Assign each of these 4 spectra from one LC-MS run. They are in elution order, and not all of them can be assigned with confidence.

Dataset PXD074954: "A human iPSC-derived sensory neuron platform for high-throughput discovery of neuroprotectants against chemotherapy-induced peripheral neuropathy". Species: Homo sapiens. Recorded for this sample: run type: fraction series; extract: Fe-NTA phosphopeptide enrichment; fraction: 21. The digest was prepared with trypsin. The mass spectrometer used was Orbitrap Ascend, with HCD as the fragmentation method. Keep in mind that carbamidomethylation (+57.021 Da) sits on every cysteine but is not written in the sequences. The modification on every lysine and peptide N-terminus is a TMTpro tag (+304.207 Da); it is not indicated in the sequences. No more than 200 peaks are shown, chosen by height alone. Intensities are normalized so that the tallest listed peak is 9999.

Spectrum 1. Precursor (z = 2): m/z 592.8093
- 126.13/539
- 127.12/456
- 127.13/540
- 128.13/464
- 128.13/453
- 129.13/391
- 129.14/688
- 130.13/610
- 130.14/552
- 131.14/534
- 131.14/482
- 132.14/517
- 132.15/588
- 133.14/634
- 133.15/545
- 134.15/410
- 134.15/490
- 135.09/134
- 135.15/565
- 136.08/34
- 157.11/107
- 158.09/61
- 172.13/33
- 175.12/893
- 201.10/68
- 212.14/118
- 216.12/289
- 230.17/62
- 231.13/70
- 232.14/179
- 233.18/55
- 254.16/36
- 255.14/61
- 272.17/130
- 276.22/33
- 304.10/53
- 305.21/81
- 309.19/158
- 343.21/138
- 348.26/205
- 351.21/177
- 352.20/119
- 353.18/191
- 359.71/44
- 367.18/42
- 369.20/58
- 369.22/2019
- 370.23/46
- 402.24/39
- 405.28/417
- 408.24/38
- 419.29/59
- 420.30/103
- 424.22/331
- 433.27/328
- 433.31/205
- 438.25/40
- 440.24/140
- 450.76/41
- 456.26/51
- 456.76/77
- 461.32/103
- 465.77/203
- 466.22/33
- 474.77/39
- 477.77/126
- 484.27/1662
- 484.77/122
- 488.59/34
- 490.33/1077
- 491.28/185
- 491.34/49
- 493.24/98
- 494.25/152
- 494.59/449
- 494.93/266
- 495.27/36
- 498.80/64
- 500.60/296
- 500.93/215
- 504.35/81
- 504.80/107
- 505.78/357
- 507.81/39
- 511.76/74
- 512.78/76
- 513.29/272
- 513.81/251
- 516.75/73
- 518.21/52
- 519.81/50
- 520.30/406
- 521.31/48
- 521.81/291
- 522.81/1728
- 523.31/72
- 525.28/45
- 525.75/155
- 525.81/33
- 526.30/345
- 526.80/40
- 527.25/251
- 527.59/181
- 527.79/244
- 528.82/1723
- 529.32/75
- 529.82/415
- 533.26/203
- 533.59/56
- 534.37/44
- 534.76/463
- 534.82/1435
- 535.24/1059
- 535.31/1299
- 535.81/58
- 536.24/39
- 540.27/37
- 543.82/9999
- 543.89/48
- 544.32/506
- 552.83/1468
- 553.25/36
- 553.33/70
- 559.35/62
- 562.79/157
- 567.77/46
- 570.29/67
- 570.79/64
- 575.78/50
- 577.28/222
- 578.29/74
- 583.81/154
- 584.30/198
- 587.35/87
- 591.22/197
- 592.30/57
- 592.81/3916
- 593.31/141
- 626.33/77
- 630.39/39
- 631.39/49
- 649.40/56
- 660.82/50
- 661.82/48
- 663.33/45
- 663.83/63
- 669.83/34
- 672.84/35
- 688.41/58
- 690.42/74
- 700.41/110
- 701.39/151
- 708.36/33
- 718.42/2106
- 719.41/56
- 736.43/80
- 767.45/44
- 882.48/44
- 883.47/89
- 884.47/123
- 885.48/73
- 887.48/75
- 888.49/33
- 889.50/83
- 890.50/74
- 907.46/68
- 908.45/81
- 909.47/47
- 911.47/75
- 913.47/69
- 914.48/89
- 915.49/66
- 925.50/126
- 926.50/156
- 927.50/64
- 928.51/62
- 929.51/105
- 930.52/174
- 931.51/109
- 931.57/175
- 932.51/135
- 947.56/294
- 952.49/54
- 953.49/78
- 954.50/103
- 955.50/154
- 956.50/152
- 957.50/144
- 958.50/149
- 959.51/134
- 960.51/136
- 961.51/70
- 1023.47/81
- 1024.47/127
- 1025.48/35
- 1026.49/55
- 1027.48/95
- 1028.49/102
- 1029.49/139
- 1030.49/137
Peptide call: RTSS[+79.9663]PPR [0.80] / RTS[+79.9663]SPPR [0.05]
Interpreted peaks for the leading candidate: 175.12 y1, 272.17 y2, 369.22 y3, 461.32 b1, 649.40 b3, 157.11 y1-18, 158.09 y1-17, 254.16 y2-18, 255.14 y2-17, 351.21 y3-18, 352.20 y3-17, 438.25 y4-98, 518.21 y4-18, 525.28 y5-98, 626.33 y6-98, 631.39 b3-18, 718.42 b4-98, 359.71 b4-98(2+), 408.24 b5-98(2+), 456.76 b6-98(2+), 534.37 a2, 543.82 precursor-98(2+), 583.81 precursor-18(2+), 584.30 precursor-17(2+), 592.81 precursor(2+), 305.21 cleaved tag, 126.13 reporter ion, 127.12 reporter ion, 127.13 reporter ion, 128.13 reporter ion, 128.13 reporter ion, 129.13 reporter ion, 129.14 reporter ion, 130.13 reporter ion, 130.14 reporter ion, 131.14 reporter ion, 131.14 reporter ion, 132.14 reporter ion, 132.15 reporter ion, 133.14 reporter ion, 133.15 reporter ion, 134.15 reporter ion, 134.15 reporter ion, 135.15 reporter ion, 370.23 y3 isotope, 544.32 precursor-98(2+) isotope, 593.31 precursor(2+) isotope

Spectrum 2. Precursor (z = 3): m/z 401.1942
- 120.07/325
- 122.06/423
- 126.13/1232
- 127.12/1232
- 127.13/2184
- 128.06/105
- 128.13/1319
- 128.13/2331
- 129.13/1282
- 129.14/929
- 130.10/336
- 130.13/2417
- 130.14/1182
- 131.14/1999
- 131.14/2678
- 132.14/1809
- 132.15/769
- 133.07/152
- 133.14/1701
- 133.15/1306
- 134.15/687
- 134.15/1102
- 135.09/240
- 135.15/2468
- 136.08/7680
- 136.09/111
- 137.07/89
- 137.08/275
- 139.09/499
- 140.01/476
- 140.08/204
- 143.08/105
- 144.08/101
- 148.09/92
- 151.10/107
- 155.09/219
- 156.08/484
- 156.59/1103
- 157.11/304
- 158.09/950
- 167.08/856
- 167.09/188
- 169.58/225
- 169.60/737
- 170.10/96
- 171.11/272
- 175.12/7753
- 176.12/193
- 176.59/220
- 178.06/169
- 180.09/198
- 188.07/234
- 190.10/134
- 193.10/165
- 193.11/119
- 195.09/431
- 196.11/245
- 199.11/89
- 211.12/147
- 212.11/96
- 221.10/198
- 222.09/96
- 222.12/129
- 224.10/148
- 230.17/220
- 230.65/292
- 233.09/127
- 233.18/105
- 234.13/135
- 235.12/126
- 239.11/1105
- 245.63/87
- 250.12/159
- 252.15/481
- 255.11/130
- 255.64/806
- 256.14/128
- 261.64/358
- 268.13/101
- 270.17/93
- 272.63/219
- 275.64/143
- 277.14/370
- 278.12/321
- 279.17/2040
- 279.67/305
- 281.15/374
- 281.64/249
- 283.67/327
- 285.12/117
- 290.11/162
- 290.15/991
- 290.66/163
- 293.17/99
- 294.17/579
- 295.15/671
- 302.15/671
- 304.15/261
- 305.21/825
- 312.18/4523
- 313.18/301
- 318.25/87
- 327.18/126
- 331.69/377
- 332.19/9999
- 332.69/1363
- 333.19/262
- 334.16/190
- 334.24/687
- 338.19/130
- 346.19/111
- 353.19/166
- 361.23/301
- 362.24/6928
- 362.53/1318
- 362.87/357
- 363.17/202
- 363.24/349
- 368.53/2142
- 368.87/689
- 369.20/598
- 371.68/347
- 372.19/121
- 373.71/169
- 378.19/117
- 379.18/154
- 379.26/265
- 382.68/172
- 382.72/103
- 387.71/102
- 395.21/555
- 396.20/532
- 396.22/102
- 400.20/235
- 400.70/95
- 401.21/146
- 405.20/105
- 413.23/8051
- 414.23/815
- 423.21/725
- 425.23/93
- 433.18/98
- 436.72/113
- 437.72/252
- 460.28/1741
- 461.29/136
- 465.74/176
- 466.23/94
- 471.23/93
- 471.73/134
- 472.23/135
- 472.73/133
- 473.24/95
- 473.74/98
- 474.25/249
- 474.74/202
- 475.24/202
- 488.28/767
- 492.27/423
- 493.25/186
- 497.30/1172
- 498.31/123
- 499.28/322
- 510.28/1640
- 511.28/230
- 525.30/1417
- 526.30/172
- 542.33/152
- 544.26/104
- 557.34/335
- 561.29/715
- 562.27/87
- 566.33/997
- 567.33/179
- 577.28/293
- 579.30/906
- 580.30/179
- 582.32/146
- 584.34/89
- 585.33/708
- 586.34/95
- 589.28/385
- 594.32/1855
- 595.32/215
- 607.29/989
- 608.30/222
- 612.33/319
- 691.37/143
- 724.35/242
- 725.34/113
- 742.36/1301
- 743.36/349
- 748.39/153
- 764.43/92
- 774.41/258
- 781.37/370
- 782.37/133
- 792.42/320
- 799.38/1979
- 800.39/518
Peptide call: GYS[+79.9663]PTHR [0.99]
Molecular formula: C43[13C]7H78N13[15N]2O17P | Calculated mass: 1200.5613 Da
Interpreted peaks: 175.12 y1, 312.18 y2, 156.59 y2(2+), 413.23 y3, 510.28 y4, 255.64 y4(2+), 362.24 b1, 525.30 b2, 157.11 y1-18, 158.09 y1-17, 294.17 y2-18, 295.15 y2-17, 395.21 y3-18, 396.20 y3-17, 492.27 y4-18, 493.25 y4-17, 579.30 y5-98, 290.15 y5-98(2+), 742.36 y6-98, 371.68 y6-98(2+), 594.32 b3-98, 691.37 b4-98, 792.42 b5-98, 334.24 a1, 497.30 a2, 368.53 precursor-98(3+), 171.11 internal PT-28, 199.11 internal PT, 211.12 internal TH-28, 221.10 internal TH-18, 239.11 internal TH, 136.08 imm. Y, 305.21 cleaved tag, 126.13 reporter ion, 127.12 reporter ion, 127.13 reporter ion, 128.13 reporter ion, 128.13 reporter ion, 129.13 reporter ion, 129.14 reporter ion, 130.13 reporter ion, 130.14 reporter ion, 131.14 reporter ion, 131.14 reporter ion, 132.14 reporter ion, 132.15 reporter ion, 133.14 reporter ion, 133.15 reporter ion, 134.15 reporter ion, 134.15 reporter ion, 135.15 reporter ion, 137.08 imm. Y isotope, 176.12 y1 isotope, 256.14 y4(2+) isotope, 290.66 y5-98(2+) isotope, 313.18 y2 isotope, 368.87 precursor-98(3+) isotope, 372.19 y6-98(2+) isotope, 396.22 y3-18 isotope, 414.23 y3 isotope, 498.31 a2 isotope, 511.28 y4 isotope, 526.30 b2 isotope, 580.30 y5-98 isotope, 595.32 b3-98 isotope, 743.36 y6-98 isotope

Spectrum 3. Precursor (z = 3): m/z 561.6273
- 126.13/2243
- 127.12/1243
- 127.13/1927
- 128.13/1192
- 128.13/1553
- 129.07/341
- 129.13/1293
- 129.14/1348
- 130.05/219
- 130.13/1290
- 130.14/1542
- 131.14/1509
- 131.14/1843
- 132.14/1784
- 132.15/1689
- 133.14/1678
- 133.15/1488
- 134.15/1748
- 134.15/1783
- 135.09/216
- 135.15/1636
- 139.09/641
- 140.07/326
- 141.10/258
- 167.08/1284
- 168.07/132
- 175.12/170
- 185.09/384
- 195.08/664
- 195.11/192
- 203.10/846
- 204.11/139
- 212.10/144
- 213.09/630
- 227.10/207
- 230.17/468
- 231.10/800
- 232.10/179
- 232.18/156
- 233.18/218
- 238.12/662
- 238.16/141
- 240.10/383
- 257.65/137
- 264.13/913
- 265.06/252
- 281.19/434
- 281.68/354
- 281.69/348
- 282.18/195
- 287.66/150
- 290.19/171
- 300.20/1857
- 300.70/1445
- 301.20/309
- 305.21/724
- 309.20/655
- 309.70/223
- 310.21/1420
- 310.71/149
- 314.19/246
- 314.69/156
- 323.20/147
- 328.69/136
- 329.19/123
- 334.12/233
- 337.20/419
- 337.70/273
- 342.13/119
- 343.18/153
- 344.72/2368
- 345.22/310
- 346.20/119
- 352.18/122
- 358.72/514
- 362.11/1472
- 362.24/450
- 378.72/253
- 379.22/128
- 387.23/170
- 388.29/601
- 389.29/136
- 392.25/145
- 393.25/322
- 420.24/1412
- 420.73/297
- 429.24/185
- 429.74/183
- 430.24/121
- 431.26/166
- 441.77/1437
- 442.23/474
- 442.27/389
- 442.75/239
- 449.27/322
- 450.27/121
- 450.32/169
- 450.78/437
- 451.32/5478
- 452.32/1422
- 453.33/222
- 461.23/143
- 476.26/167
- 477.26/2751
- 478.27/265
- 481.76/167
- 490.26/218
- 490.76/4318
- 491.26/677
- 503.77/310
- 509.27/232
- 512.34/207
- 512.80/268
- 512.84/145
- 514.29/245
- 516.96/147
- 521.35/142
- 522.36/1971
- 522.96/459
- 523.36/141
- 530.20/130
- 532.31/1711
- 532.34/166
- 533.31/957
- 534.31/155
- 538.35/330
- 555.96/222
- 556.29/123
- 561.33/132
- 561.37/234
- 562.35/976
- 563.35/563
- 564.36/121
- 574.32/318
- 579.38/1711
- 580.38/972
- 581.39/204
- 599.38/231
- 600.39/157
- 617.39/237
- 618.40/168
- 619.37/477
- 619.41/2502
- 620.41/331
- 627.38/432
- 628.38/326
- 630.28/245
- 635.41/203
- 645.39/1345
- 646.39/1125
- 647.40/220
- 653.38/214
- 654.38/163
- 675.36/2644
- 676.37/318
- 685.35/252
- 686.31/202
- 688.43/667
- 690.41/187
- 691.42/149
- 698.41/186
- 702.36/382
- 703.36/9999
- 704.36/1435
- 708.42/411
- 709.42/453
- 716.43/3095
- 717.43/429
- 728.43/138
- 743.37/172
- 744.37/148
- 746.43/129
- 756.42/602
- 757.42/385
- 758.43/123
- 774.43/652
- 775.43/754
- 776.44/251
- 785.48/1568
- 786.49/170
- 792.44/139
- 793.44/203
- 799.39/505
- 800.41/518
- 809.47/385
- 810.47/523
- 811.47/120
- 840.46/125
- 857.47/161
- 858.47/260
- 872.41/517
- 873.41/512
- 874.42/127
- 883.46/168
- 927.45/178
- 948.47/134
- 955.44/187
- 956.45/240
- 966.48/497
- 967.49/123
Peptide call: DGPEPPS[+79.9663]PAK [0.99]
Molecular formula: C59[13C]14H118N13[15N]4O25P | Calculated mass: 1681.8573 Da
Interpreted peaks: 451.32 y1, 522.36 y2, 619.41 y3, 310.21 y3(2+), 883.46 y5, 442.23 y5(2+), 490.76 y6(2+), 420.24 b1, 477.26 b2, 574.32 b3, 703.36 b4, 800.41 b5, 688.43 y4-98, 344.72 y4-98(2+), 785.48 y5-98, 393.25 y5-98(2+), 441.77 y6-98(2+), 481.76 y6-18(2+), 685.35 b4-18, 966.48 b7-98, 392.25 a1, 449.27 a2, 675.36 a4, 555.96 precursor-17(3+), 195.11 internal PP, 227.10 internal PE, 265.06 internal PS[+79.9663], 362.11 internal PPS[+79.9663], 530.20 internal PPS[+79.9663]PA, 305.21 cleaved tag, 126.13 reporter ion, 127.12 reporter ion, 127.13 reporter ion, 128.13 reporter ion, 128.13 reporter ion, 129.13 reporter ion, 129.14 reporter ion, 130.13 reporter ion, 130.14 reporter ion, 131.14 reporter ion, 131.14 reporter ion, 132.14 reporter ion, 132.15 reporter ion, 133.14 reporter ion, 133.15 reporter ion, 134.15 reporter ion, 134.15 reporter ion, 135.15 reporter ion, 310.71 y3(2+) isotope, 345.22 y4-98(2+) isotope, 442.27 y6-98(2+) isotope, 450.27 a2 isotope, 452.32 y1 isotope, 453.33 y1 2nd isotope, 478.27 b2 isotope, 491.26 y6(2+) isotope, 523.36 y2 isotope, 556.29 precursor-17(3+) isotope, 620.41 y3 isotope, 676.37 a4 isotope, 704.36 b4 isotope, 786.49 y5-98 isotope, 967.49 b7-98 isotope

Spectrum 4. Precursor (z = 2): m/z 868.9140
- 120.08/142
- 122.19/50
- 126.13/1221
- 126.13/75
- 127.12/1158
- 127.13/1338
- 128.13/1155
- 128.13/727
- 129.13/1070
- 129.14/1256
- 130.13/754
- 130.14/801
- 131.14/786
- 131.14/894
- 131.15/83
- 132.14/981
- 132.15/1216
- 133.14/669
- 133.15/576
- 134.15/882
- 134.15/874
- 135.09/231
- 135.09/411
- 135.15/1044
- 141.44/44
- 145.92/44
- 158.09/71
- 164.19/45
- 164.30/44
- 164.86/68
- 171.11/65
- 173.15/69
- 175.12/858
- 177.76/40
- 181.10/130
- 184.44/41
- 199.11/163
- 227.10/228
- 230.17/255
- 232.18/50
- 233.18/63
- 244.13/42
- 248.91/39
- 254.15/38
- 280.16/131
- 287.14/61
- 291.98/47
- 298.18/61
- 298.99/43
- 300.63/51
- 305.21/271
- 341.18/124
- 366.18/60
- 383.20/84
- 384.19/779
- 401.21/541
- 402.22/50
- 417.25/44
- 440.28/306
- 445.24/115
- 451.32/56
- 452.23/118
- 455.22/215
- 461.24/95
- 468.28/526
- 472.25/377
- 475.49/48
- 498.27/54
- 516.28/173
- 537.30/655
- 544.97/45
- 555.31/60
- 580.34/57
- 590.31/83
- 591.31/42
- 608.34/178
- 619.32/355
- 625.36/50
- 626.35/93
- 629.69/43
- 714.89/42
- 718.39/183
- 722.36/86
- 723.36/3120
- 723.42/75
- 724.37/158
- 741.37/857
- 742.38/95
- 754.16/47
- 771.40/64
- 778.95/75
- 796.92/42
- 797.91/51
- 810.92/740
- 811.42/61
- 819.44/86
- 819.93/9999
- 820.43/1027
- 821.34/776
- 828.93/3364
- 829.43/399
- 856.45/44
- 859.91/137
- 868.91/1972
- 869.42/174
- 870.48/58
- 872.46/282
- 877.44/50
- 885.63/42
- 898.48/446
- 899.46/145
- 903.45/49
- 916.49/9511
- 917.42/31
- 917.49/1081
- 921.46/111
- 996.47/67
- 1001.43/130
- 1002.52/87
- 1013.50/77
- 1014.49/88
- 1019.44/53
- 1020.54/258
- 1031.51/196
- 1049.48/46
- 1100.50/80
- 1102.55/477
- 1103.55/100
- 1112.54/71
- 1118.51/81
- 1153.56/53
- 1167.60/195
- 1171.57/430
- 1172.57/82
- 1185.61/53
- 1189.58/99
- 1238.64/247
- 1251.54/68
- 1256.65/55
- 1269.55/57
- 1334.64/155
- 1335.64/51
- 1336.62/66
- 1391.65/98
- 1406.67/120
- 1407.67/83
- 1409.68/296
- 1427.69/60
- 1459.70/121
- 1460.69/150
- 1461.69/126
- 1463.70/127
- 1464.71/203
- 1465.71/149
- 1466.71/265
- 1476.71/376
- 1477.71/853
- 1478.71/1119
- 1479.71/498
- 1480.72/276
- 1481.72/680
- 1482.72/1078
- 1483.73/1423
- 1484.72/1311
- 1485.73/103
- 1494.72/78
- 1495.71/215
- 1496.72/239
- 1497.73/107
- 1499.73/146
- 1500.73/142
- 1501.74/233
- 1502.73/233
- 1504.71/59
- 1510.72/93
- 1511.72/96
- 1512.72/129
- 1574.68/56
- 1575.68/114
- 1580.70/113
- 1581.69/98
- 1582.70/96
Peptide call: YS[+79.9663]ADPTVFAPER [0.99]
Molecular formula: C69[13C]7H115N16[15N]2O26P | Calculated mass: 1735.8143 Da
Interpreted peaks: 175.12 y1, 401.21 y3, 472.25 y4, 619.32 y5, 718.39 y6, 819.44 y7, 916.49 y8, 1031.51 y9, 1102.55 y10, 1269.55 y11, 468.28 b1, 821.34 b4, 1019.44 b6, 1118.51 b7, 1336.62 b9, 158.09 y1-17, 287.14 y2-17, 383.20 y3-18, 384.19 y3-17, 455.22 y4-17, 898.48 y8-18, 899.46 y8-17, 1013.50 y9-18, 1014.49 y9-17, 1171.57 y11-98, 1251.54 y11-18, 537.30 b2-98, 608.34 b3-98, 723.36 b4-98, 921.46 b6-98, 1001.43 b6-18, 1020.54 b7-98, 1100.50 b7-18, 1167.60 b8-98, 1238.64 b9-98, 440.28 a1, 819.93 precursor-98(2+), 859.91 precursor-18(2+), 868.91 precursor(2+), 171.11 internal PT-28, 181.10 internal PT-18, 199.11 internal PT, 227.10 internal PE, 280.16 internal PTV-18, 298.18 internal PTV, 445.24 internal PTVF, 516.28 internal PTVFA, 120.08 imm. F, 305.21 cleaved tag, 126.13 reporter ion, 126.13 reporter ion, 127.12 reporter ion, 127.13 reporter ion, 128.13 reporter ion, 128.13 reporter ion, 129.13 reporter ion, 129.14 reporter ion, 130.13 reporter ion, 130.14 reporter ion, 131.14 reporter ion, 131.14 reporter ion, 131.15 reporter ion, 132.14 reporter ion, 132.15 reporter ion, 133.14 reporter ion, 133.15 reporter ion, 134.15 reporter ion, 134.15 reporter ion, 135.15 reporter ion, 402.22 y3 isotope, 724.37 b4-98 isotope, 820.43 precursor-98(2+) isotope, 869.42 precursor(2+) isotope, 917.49 y8 isotope, 1103.55 y10 isotope, 1172.57 y11-98 isotope